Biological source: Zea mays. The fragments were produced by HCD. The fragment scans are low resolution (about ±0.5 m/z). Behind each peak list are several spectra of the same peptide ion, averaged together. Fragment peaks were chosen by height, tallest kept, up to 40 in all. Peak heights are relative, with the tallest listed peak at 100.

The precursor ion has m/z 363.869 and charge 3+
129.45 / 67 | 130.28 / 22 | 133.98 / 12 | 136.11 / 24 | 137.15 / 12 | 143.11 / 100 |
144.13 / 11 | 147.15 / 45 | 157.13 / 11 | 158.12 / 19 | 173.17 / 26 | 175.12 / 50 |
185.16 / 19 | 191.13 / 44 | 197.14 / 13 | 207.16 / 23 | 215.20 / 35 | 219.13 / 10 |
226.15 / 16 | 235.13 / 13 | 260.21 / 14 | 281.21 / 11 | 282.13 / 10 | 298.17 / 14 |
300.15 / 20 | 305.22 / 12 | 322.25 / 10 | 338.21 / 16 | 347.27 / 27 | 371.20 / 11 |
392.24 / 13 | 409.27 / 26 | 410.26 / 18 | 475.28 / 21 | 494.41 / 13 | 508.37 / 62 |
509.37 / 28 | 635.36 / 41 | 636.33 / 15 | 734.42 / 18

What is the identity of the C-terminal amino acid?
K = lysine.

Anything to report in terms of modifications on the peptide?
No reportable modification.

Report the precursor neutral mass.
That works out to 1088.585 Da: (m/z − 1.00728) × 3.

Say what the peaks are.
y1 (147.15) | y2 (260.21) | y3 (347.27) | y4 (494.41) | b2 (226.15) | b3-H2O (305.22) | b4-H2O (392.24)

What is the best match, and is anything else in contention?
PKPSDAFSIK (firm)

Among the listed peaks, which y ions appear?
y1, y2, y3 and y4.

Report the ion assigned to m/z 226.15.
Peak at m/z 226.15, assigned b2: the first 2 residues (PK), charge 1+.